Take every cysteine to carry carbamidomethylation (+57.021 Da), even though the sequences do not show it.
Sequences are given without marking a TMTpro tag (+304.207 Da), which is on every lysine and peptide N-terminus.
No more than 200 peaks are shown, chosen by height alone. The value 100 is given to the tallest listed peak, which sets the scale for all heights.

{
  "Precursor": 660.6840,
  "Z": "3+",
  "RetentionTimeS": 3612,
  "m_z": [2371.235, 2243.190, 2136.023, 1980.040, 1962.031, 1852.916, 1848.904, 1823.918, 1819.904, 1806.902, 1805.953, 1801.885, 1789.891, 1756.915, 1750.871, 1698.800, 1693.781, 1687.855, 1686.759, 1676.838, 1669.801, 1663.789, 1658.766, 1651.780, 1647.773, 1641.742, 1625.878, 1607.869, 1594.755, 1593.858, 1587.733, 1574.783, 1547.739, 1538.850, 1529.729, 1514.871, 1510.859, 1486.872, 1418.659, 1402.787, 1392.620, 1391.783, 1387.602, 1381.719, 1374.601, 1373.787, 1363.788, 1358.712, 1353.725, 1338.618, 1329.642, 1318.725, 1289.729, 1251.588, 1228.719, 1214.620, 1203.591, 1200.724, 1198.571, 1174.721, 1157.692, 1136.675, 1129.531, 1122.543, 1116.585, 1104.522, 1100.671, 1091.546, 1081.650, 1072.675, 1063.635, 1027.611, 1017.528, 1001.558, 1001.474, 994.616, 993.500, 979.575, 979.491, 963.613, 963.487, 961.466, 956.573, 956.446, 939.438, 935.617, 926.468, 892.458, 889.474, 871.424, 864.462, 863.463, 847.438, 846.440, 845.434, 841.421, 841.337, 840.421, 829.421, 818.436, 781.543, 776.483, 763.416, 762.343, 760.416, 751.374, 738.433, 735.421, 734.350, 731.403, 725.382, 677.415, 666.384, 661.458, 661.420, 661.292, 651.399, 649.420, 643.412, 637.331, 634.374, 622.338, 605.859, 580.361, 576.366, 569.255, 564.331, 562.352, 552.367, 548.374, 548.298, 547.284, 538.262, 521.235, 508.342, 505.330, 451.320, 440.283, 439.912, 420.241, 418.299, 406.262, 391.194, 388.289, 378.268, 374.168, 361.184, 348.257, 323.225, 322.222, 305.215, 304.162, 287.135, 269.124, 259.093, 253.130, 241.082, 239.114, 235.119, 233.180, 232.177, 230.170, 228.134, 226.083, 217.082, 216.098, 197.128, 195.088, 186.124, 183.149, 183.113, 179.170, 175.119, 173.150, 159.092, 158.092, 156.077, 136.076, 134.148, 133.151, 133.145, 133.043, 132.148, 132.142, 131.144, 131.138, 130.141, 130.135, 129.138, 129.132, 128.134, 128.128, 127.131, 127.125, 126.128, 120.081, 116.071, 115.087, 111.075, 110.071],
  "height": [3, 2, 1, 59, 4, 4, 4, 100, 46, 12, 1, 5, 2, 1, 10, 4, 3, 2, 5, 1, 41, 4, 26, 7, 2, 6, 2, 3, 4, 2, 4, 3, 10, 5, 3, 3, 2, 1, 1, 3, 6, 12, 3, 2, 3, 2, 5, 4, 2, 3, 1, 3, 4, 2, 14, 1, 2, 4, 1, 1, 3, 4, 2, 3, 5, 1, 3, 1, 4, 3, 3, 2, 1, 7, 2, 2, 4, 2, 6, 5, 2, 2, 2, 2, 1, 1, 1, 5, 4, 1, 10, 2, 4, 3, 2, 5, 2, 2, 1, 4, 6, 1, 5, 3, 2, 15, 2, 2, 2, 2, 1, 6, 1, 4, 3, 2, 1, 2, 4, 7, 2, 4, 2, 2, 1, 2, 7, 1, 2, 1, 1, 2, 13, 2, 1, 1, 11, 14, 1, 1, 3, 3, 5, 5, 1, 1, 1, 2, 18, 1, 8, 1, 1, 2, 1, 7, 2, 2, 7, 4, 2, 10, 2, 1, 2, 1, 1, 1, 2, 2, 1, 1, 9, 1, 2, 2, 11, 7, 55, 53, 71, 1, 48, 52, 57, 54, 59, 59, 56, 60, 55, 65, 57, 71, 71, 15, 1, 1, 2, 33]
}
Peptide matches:
#1 TSELEDQLSAEK with a sodium ion in place of a proton (+21.982 Da) (unlocalised): 40%
Observed mass: 1979.030 Da
Interpreted peaks: 126.128 -> reporter, 127.125 -> reporter, 127.131 -> reporter, 128.128 -> reporter, 128.134 -> reporter, 129.132 -> reporter, 129.138 -> reporter, 130.135 -> reporter, 130.141 -> reporter, 131.138 -> reporter, 131.144 -> reporter, 132.142 -> reporter, 132.148 -> reporter, 133.145 -> reporter, 133.151 -> reporter, 134.148 -> reporter, 305.215 -> tag ion, 378.268 -> a1, 406.262 -> b1, 451.320 -> y1, 562.352 -> y2-H2O, 580.361 -> y2, 622.338 -> b3, 634.374 -> y3-NH3, 651.399 -> y3, 735.421 -> b4, 738.433 -> y4, 864.462 -> b5, 979.575 -> y6, 1001.474 -> b6, 1116.585 -> y7, 1129.531 -> b7, 1329.642 -> b9, 1358.712 -> y9, 1529.729 -> b11, 1574.783 -> y11, 1980.040 -> parent

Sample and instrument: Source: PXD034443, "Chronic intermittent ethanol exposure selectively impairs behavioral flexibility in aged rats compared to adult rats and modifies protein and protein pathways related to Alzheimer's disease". Organism of origin: Rattus norvegicus. Conditions of this sample: material: hippocampus; time: young adult (8 weeks old at start); tmt mix: ethanol gavage and water gavage rats; fraction: 14. The protease used was trypsin. Spectra were acquired on Q Exactive HF.